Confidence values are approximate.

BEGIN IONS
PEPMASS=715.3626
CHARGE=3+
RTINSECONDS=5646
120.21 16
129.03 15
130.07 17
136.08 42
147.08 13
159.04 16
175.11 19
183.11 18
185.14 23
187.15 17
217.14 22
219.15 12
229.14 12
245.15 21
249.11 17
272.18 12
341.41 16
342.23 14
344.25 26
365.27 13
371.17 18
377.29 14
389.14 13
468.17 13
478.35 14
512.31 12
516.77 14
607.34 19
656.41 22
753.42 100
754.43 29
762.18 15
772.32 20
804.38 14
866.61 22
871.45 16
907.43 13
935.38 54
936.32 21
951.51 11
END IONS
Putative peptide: SM(+15.99)GHDDLYPFVLPPAVLEK
Conf.: 99%
PTMs: oxidation on M2 | Calculated monoisotopic mass: 2143.0660 Da | Precursor mass error: -0.0 ppm | Cleavages seen: 8 of 18 | Source protein: Zinc-ribbon domain-containing protein (MSMEI_2944, I7FL11) | Location: 310-328 | Taxon: Mycolicibacterium smegmatis | Measured neutral mass: 2143.066 Da
Labelled peaks:
ion	m/z
y1	147.08
y3	389.14
y6	656.41
y7	753.42
y7^2	377.29
y8	866.61
b7	772.32
b8	935.38
b8^2	468.17
b9^2	516.77
y1-NH3	130.07
b2-H2O	217.14
a8	907.43
imm(F)	120.21
imm(Y)	136.08
y7 iso1	754.43
b8 iso1	936.32

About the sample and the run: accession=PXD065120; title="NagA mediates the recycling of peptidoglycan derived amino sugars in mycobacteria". Sample from Mycolicibacterium smegmatis. Whole-cell proteomics of Mycobacterium smegmatis wild type and a nagA deletion mutant grown in 7H9 medium to mid-exponential phase. The study asks how loss of the GlcNAc-6-P deacetylase NagA changes cell wall related protein abundance. Recorded for this sample: material: whole cells; medium: Middlebrook 7H9; time: mid-exponential phase (OD600 0.8); genotype: nagA deletion mutant. Proteins were proteolysed with trypsin. Tandem mass spectra were obtained on Orbitrap Fusion. Fragments were measured at unit resolution, so match them within 0.5 m/z.